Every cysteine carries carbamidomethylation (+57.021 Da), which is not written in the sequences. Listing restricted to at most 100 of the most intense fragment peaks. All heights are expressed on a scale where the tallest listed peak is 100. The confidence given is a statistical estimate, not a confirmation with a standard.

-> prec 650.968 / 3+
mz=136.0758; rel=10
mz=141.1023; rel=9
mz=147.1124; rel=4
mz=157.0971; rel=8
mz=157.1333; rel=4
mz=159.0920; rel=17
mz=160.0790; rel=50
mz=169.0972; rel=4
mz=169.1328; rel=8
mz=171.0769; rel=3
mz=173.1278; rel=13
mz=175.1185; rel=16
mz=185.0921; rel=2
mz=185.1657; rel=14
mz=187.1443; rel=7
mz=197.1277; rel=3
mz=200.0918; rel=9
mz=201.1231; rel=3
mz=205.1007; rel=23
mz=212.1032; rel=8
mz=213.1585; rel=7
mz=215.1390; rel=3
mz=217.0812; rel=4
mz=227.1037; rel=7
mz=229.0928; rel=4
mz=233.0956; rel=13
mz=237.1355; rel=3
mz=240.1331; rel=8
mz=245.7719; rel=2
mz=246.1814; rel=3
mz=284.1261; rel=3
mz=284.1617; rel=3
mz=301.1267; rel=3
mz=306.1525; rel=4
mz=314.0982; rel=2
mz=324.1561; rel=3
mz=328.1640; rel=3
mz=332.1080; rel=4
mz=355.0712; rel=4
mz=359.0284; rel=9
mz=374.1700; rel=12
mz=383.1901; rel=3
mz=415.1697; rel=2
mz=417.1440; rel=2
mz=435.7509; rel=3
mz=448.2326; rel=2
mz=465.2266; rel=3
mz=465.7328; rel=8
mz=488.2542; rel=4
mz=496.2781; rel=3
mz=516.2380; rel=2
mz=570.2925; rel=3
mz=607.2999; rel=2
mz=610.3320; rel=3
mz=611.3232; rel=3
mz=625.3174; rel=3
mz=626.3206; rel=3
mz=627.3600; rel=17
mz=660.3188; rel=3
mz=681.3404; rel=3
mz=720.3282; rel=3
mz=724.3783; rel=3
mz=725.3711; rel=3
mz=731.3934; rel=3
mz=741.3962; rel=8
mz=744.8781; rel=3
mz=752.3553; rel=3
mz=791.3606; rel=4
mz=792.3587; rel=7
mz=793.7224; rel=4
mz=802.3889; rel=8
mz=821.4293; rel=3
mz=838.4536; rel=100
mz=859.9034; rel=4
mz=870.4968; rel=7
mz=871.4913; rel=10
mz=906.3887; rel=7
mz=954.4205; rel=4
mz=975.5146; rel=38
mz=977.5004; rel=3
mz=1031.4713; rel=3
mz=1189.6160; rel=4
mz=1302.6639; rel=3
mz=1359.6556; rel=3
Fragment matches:
m/z 175.1185: y1 +R
m/z 627.3600: y5
m/z 741.3962: y6 +N
m/z 838.4536: y7 +P
m/z 975.5146: y8 +H
m/z 488.2542: y8²⁺
m/z 1302.6639: y11 +NNV
m/z 744.8781: y12²⁺ +W
m/z 802.3889: y13²⁺ +D
m/z 859.9034: y14²⁺ +D
m/z 233.0956: b2 +MT
m/z 610.3320: y5-NH3
m/z 724.3783: y6-NH3
m/z 821.4293: y7-NH3
m/z 205.1007: a2
m/z 212.1032: internal PN
m/z 217.0812: internal TD
m/z 229.0928: internal NN
m/z 237.1355: internal VH
m/z 314.0982: internal TDD-H2O
m/z 328.1640: internal NNV
m/z 332.1080: internal TDD
m/z 415.1697: internal WNN
m/z 417.1440: internal DDW
m/z 448.2326: internal NVHP
m/z 159.0920: imm. W
Ranking:
  MTDDWNNVHPNPNQLR, 0.99
Monoisotopic mass: 1949.8802 Da; Backbone bonds with an ion: 9 of 15; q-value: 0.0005; Source protein: Homogentisate 1,2-dioxygenase (DPMN_052066, A0A9D4CKA8); Residues: 6-21; Precursor neutral mass: 1949.882 Da; Order not shown by the fragments: M1-T2, N6-V8, P12-L15

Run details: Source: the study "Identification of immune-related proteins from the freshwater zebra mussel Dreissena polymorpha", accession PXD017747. Material from Dreissena polymorpha was analysed. Protein cleavage by trypsin. Acquisition instrument: Q Exactive HF.